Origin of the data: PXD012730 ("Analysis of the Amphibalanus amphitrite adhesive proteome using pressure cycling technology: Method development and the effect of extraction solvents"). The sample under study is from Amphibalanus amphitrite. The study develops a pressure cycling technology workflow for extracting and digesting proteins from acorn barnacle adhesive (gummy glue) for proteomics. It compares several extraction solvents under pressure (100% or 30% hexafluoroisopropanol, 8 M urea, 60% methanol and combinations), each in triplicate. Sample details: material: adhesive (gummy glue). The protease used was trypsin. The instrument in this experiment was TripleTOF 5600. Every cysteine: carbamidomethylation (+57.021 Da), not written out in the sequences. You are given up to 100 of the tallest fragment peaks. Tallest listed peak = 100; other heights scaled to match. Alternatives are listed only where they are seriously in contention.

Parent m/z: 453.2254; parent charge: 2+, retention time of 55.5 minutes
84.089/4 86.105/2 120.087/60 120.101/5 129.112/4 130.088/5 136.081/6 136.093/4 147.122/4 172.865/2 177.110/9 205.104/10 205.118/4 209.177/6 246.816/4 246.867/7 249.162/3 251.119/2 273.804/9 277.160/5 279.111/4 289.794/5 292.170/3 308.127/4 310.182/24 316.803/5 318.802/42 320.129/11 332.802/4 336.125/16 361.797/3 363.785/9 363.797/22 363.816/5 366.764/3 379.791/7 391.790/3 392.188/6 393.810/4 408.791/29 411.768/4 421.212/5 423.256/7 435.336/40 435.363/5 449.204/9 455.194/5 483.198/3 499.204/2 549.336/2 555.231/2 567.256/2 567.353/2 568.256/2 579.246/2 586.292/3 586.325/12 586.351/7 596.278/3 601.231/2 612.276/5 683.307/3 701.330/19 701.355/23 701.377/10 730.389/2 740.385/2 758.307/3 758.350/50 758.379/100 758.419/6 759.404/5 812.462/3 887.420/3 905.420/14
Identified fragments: y2 +YK (310.182), y3 +L (423.256), y4 +Y (586.325), y5 +D (701.355), y6 +G (758.379), b2 +FG (205.104), b3 +D (320.129), b4 +Y (483.198), b5 +L (596.278), y1-NH3 (130.088), y2-H2O (292.170), y6-H2O (740.385), a2 (177.110), a4 (455.194), int. GDY (336.125), int. DYL (392.188), int. GDYL (449.204)
Proposed peptide: FGDYLYK
Match probability: 0.99
PTMs: none; Formula: C45H60N8O12; Monoisotopic mass: 904.4331 Da; Mass error: +3.5 ppm; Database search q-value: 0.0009; Protein: Uncharacterized protein (FJT64_002501, A0A6A4WU25); Position in protein: 115-121; Neutral mass: 904.436 Da